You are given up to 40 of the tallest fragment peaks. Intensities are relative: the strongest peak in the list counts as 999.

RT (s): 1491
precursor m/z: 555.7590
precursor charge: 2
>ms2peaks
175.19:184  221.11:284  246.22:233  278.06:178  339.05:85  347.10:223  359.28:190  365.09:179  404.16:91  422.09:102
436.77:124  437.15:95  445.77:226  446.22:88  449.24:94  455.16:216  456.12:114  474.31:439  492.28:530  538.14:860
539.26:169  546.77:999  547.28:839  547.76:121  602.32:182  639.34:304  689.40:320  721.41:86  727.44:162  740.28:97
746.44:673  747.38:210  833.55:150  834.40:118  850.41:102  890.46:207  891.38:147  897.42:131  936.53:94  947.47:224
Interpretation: YGGSGSQDLAR (99%)
Modified residues: none
Elemental formula: C45H71N15O18
Error: -6.0 ppm
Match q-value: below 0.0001
Taxon: Prymnesium parvum
Observed mass: 1109.503 Da
Order not shown by the fragments: none
Peak identities:
- 175.19: y1 +R
- 246.22: y2 +A
- 359.28: y3 +L
- 474.31: y4 +D
- 602.32: y5 +Q
- 689.40: y6 +S
- 746.44: y7 +G
- 833.55: y8 +S
- 890.46: y9 +G
- 445.77: y9 2+
- 947.47: y10 +G
- 221.11: b2 +YG
- 278.06: b3 +G
- 365.09: b4 +S
- 422.09: b5 +G
- 936.53: b10
- 347.10: b4-H2O
- 404.16: b5-H2O
- 546.77: precursor-H2O 2+
- 747.38: y7 13C
- 891.38: y9 13C

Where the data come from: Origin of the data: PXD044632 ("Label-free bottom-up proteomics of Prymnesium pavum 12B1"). The sample originates from Prymnesium parvum. Sample conditions: strain: 12B1; material: lyophilized cell pellet; extract: tryptic peptides (urea/SDS lysate). Cleaved with trypsin. Setup: Orbitrap Fusion, CID. Expect fragment mass errors of up to 0.5 m/z.